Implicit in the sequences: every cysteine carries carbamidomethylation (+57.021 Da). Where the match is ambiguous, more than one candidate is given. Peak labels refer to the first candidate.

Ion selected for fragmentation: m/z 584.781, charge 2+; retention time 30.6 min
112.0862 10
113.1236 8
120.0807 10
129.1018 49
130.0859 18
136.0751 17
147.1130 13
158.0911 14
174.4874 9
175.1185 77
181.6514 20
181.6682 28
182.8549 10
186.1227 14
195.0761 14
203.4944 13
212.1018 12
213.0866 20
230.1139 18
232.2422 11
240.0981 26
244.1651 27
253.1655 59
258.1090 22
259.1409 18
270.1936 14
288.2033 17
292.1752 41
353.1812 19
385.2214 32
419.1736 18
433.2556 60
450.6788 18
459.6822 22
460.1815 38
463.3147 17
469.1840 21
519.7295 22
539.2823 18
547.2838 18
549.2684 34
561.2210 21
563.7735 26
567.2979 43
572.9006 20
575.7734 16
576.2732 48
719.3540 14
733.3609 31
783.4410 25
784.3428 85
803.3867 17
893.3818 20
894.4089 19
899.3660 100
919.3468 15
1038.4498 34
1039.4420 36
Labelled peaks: 175.1185 -> y1 +R, 784.3428 -> y7, 899.3660 -> y8 +D, 270.1936 -> b2 +IR, 385.2214 -> b3 +D, 733.3609 -> b7, 893.3818 -> b8 +C, 158.0911 -> y1-NH3, 259.1409 -> y2-NH3, 419.1736 -> y3-NH3, 1038.4498 -> y9-NH3, 519.7295 -> y9-NH3(2+), 253.1655 -> b2-NH3, 575.7734 -> p-H2O(2+), 576.2732 -> p-NH3(2+), 112.0862 -> Imm-R-NH3, 120.0807 -> Imm-F
Putative IDs:
1) IRDGGSFCTR | 99%
Modified residues: only the fixed ones
Chemical formula: C47H77N17O16S
Calculated monoisotopic mass: 1167.5455 Da
Share of listed intensity explained: 40%
Cleavages seen: 5 of 9
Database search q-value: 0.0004

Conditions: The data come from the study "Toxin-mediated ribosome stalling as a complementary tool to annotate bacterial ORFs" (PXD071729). The sample derives from Mycobacterium tuberculosis H37Rv. The digest was prepared with trypsin. Source instrument: Orbitrap Eclipse.